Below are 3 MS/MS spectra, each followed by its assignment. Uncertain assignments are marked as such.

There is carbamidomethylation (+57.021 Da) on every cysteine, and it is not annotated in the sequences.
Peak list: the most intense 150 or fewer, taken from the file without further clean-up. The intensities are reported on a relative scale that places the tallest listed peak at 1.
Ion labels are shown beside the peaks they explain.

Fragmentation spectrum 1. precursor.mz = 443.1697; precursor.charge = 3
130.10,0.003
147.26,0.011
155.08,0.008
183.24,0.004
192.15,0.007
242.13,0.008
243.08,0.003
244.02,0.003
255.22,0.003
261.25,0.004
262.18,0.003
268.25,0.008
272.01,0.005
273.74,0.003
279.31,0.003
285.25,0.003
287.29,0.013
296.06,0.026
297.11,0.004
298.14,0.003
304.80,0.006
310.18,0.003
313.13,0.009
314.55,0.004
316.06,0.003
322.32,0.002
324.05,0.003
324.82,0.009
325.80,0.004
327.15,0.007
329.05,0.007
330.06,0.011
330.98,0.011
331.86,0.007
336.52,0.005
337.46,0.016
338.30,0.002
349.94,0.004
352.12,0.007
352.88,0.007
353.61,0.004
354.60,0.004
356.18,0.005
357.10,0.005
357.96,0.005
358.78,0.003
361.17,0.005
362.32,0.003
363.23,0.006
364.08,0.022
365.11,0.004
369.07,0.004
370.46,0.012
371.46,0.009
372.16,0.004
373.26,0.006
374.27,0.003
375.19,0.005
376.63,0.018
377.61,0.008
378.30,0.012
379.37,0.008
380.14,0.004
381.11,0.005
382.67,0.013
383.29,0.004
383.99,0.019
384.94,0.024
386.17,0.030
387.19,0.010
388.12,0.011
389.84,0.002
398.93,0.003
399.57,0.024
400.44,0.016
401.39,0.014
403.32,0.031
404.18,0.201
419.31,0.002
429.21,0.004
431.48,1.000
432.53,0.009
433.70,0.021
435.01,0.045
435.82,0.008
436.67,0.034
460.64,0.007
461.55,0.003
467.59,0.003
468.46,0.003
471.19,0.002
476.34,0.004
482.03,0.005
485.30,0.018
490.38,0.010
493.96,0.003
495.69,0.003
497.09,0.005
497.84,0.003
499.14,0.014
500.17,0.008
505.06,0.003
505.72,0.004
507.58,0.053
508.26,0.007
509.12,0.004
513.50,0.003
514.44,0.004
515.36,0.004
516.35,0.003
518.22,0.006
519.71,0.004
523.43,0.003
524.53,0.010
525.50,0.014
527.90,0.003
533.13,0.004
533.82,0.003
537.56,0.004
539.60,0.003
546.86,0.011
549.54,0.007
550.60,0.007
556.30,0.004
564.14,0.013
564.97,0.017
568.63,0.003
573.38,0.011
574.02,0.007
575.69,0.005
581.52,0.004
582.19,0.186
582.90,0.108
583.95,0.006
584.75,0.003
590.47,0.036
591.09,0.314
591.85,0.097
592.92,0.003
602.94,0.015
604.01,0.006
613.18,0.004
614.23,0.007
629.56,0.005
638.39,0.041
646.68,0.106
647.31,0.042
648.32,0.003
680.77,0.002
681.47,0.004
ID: no confident match

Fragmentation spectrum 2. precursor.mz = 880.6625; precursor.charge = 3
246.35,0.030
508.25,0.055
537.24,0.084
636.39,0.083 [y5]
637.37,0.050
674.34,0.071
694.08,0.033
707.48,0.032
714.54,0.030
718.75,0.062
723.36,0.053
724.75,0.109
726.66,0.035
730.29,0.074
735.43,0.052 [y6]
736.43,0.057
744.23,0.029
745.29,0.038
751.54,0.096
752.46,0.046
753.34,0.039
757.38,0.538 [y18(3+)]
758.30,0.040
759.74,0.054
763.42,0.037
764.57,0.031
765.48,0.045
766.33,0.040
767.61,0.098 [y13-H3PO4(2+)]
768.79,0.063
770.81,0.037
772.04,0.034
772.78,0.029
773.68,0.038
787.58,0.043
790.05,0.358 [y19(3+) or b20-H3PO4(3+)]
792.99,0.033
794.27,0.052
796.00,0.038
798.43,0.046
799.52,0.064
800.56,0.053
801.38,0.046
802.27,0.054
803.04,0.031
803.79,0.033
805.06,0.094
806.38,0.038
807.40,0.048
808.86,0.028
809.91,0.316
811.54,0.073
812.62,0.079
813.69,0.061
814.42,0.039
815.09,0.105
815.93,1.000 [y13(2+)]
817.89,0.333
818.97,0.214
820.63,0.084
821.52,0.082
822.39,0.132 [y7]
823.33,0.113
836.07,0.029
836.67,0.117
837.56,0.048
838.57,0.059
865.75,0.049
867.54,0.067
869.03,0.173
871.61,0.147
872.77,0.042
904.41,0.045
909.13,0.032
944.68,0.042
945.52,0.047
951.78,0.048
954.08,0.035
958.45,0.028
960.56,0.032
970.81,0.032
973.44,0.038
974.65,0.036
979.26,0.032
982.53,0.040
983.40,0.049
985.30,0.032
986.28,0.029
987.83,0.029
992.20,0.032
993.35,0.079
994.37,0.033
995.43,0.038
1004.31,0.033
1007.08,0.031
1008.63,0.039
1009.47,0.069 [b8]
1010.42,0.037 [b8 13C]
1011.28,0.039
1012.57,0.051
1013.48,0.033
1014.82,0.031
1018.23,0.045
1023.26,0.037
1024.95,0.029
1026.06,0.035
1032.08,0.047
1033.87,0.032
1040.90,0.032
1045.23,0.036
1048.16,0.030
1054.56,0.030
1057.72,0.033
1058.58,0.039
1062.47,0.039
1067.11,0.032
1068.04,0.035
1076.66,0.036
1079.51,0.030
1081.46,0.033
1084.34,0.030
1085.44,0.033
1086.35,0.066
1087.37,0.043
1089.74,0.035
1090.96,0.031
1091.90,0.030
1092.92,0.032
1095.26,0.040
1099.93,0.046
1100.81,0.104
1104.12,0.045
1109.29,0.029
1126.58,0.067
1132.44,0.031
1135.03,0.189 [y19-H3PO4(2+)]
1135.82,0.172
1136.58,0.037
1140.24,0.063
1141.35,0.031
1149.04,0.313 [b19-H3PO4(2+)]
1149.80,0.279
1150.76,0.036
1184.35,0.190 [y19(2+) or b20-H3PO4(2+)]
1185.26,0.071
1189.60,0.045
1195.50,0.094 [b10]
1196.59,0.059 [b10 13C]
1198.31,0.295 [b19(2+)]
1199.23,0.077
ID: LCPHEQEDADCS(+79.97)S(+79.97)ESVKFDAR
Certainty: 90%
Not ruled out: LCPHEQEDADCS(+79.97)SES(+79.97)VKFDAR, 5%

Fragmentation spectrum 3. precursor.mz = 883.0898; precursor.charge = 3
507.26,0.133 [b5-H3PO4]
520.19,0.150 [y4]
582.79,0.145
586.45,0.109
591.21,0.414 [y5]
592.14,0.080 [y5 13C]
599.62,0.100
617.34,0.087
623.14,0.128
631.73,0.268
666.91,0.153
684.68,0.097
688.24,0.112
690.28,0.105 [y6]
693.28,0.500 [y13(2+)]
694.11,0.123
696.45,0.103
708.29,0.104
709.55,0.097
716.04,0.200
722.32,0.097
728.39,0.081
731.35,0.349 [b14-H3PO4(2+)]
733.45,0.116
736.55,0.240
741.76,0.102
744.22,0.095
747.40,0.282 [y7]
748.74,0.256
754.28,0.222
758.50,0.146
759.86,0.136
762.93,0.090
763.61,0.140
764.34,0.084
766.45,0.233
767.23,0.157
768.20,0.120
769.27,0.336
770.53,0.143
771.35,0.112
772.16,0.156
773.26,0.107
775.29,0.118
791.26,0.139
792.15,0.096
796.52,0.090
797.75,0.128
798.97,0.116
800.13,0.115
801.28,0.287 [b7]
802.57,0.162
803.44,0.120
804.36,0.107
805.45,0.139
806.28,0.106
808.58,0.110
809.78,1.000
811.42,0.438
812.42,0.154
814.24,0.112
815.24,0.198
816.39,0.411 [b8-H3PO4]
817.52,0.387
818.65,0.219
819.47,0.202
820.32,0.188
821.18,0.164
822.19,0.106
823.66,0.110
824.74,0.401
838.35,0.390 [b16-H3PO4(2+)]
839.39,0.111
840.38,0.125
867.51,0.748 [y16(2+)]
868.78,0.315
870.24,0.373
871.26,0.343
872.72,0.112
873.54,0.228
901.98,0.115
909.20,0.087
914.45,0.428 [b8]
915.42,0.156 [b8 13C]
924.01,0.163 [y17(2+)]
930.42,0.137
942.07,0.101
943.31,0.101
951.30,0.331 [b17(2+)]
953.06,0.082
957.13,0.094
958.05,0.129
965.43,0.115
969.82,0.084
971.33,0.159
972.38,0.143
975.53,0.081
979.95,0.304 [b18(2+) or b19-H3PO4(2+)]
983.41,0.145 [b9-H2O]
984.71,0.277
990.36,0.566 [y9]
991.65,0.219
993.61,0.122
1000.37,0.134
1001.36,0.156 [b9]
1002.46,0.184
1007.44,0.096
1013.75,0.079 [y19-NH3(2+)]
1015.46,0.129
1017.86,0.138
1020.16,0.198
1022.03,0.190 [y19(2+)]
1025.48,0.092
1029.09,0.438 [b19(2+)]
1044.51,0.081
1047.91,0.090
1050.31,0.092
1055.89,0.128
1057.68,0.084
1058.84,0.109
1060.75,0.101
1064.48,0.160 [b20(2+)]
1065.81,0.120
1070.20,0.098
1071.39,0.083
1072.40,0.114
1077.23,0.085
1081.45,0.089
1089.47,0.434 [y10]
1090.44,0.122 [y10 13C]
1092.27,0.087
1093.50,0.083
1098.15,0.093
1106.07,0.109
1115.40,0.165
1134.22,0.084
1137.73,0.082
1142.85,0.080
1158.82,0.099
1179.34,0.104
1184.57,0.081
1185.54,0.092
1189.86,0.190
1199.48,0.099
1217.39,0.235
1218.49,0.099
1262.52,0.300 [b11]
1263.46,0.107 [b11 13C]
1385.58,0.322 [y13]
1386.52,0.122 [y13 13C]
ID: RLPAS(+79.97)PVISNM(+15.99)PAQVDQGVATEDR
Certainty: 99%

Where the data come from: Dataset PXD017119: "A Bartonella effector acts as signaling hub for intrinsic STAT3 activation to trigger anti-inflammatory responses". Species: Mus musculus. Reduction/alkylation, Lys-C and trypsin digestion, C18 desalting, TiO2 phosphopeptide enrichment, LC-MS/MS on LTQ Orbitrap Elite. The instrument used was LTQ Orbitrap Elite. Fragments were measured at unit resolution, so match them within 0.5 m/z.